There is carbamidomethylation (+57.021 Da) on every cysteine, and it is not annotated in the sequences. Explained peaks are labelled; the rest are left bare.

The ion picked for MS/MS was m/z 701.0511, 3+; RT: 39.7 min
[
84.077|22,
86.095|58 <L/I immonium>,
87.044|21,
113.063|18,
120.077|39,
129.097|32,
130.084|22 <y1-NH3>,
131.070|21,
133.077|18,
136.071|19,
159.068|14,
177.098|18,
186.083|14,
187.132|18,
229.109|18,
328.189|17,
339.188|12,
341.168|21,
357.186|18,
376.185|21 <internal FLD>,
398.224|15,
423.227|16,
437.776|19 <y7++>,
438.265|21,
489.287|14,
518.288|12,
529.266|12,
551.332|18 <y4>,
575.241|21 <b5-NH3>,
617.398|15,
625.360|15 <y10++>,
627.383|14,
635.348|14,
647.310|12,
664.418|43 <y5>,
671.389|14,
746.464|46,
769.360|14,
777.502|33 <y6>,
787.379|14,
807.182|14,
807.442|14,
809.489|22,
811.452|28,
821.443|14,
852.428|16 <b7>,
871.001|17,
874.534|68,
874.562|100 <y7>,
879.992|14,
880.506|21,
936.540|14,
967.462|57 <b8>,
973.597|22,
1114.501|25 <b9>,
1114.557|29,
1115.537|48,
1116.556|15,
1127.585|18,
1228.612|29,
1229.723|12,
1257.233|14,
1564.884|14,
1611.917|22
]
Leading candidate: KGENYFLDFIPIIFTRK
Est. probability: 90%
Modified residues: none; Elemental formula: C102H153N23O25; Calculated mass: 2100.1408 Da; Share of listed intensity explained: 30%; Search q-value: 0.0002; Taxon: Helicobacter pylori; Measured neutral mass: 2100.131 Da

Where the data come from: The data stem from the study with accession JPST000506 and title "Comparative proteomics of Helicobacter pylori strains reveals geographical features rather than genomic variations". The sample: organism: Helicobacter pylori. Protease: trypsin.